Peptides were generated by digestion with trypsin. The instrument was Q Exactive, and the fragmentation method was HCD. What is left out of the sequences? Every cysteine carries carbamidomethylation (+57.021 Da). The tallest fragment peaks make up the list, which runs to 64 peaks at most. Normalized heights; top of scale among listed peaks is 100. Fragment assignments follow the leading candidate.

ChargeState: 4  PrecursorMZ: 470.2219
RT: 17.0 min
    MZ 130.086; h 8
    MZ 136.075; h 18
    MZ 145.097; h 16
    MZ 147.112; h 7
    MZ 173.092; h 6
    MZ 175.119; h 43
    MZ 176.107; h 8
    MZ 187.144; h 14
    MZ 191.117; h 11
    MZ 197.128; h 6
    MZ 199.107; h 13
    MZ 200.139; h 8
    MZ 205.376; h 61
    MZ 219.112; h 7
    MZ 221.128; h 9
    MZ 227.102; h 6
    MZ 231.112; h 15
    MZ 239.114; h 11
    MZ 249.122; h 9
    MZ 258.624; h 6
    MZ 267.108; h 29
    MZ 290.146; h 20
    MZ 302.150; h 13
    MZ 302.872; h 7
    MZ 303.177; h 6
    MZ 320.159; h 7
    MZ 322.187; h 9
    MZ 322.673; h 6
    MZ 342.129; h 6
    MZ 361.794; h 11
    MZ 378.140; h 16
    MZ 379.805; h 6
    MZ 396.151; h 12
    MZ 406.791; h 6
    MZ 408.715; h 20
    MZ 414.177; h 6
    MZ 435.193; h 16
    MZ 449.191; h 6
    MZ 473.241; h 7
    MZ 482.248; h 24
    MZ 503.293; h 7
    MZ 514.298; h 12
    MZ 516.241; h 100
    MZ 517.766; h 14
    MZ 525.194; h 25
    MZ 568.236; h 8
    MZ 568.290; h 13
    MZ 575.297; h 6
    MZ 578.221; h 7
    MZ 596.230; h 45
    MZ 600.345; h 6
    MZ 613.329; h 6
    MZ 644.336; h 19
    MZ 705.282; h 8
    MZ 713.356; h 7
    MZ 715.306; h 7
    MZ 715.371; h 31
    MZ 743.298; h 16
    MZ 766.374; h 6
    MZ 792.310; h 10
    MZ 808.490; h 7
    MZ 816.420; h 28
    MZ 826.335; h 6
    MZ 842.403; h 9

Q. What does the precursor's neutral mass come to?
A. Take the m/z, subtract 1.00728, multiply what remains by 4, and you get 1876.858 Da.

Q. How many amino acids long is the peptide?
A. The peptide is 16 residues long.

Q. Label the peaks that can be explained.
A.
m/z 175.119: y1
m/z 290.146: y2
m/z 516.241: y4
m/z 258.624: y4(2+)
m/z 644.336: y5
m/z 322.673: y5(2+)
m/z 715.371: y6
m/z 816.420: y7
m/z 408.715: y7(2+)
m/z 482.248: y8(2+)
m/z 517.766: y9(2+)
m/z 568.290: y10(2+)
m/z 267.108: b2
m/z 396.151: b3
m/z 525.194: b4
m/z 596.230: b5
m/z 743.298: b6
m/z 473.241: y8-18(2+)
m/z 378.140: b3-18
m/z 578.221: b5-18
m/z 826.335: b7-18
m/z 449.191: b8-18(2+)
m/z 239.114: a2
m/z 568.236: a5
m/z 715.306: a6
m/z 145.097: int. TA-28
m/z 173.092: int. TA
m/z 191.117: int. AF-28
m/z 199.107: int. PE-28
m/z 200.139: int. AK
m/z 219.112: int. AF
m/z 221.128: int. FT-28
m/z 227.102: int. PE
m/z 231.112: int. FT-18
m/z 249.122: int. FT
m/z 302.150: int. AFT-18
m/z 320.159: int. AFT
m/z 342.129: int. PED

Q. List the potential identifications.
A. HEEEAFTAFTAKPEDR
Reliability: 99%

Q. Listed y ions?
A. y1, y2, y4, y5, y6, y7, y8, y9 and y10.

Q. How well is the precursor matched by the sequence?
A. The calculated value is m/z 470.2221, and the resulting error is -0.4 ppm.

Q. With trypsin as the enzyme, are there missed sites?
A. No missed cleavages.